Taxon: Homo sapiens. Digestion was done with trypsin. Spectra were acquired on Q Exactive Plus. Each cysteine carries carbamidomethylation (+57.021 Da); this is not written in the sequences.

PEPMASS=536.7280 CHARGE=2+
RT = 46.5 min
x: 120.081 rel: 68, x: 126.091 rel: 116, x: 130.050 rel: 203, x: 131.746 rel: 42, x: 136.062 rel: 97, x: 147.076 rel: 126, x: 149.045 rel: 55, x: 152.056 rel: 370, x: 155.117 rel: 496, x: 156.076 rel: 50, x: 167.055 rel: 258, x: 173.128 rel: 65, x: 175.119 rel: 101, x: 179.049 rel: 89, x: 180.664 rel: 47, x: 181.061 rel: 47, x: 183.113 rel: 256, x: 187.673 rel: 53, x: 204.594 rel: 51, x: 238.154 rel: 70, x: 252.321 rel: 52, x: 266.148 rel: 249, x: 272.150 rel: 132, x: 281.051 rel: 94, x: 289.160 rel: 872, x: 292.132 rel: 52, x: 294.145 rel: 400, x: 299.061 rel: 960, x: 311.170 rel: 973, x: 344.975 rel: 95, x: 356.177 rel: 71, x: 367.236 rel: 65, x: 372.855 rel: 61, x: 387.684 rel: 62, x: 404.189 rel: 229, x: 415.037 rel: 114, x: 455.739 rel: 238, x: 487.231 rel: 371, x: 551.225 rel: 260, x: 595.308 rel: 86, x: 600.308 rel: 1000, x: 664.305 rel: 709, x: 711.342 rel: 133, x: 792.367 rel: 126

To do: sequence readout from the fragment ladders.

Taking the precursor at m/z 536.7280 with its charge of 2+, we get a neutral mass of 1071.441 Da.

y ladder as read from the C-terminus, with water plus a proton (19.018) as the base:
y1 175.119: +156.101 = R
y2 289.160: +114.041 = N
y3 404.189: +115.029 = D
y4 551.225: +147.036 = M(+15.99)
y5 664.305: +113.080 = L/I
y6 792.367: +128.062 = Q
From the last y ion to the whole peptide (MH+): 280.08 = a stretch of undetermined residues

Partial sequence: (280.08 Da)QLM(ox)DNR. Leu and Ile weigh the same, so both are written L.

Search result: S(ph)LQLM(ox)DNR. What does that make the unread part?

S(ph)L weighs 280.082, for the gap of 280.08.
Total: 1071.442 Da calculated, 1071.441 Da from the precursor.

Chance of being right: 99%
Fragment assignments:
175.119  y1
289.160  y2
404.189  y3
551.225  y4
664.305  y5
792.367  y6
600.308  y5-CH4SO
387.684  y6-H2O²⁺
183.113  b2-H3PO4
311.170  b3-H3PO4